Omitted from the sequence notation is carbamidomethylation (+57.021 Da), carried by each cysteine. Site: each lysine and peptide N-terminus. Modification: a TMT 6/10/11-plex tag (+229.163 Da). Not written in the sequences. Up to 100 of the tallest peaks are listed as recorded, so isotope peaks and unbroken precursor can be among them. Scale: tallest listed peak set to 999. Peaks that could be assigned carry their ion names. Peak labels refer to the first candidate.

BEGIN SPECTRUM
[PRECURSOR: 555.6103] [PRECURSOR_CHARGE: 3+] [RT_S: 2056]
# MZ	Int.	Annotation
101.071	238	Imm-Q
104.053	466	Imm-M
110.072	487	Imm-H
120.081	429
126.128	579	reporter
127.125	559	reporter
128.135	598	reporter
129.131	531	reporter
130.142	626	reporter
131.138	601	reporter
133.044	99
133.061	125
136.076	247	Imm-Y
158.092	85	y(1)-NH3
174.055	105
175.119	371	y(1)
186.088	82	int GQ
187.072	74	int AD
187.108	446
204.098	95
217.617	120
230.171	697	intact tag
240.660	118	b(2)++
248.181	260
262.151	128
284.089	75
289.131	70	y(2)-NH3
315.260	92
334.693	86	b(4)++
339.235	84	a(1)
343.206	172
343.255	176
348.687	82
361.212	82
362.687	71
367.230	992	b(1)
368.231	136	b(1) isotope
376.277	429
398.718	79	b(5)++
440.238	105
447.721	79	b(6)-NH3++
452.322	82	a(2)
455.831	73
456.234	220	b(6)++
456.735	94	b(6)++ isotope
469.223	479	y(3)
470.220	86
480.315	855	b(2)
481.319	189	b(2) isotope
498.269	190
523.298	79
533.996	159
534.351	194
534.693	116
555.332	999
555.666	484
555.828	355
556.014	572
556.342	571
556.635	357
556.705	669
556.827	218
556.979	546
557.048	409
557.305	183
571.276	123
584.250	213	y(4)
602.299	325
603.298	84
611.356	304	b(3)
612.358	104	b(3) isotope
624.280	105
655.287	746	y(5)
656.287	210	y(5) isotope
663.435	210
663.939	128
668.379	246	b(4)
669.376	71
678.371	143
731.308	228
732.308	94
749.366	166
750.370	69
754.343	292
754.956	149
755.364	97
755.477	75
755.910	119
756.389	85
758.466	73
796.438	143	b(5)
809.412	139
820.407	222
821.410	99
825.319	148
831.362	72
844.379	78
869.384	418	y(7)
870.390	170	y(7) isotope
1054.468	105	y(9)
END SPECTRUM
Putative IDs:
1) HIMGQN(deam)VADYMR - 0.99
Mods: deamidation on N6
Calculated mass: 1663.8013 Da
Share of listed intensity explained: 49%
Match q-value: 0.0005
Neutral mass: 1663.809 Da
Stretches of unproven order: Y10-M11

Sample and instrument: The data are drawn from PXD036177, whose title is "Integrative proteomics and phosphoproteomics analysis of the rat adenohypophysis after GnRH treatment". Sample origin: Rattus norvegicus. Protease for the digest: trypsin. Instrument and fragmentation method: Q Exactive HF, HCD.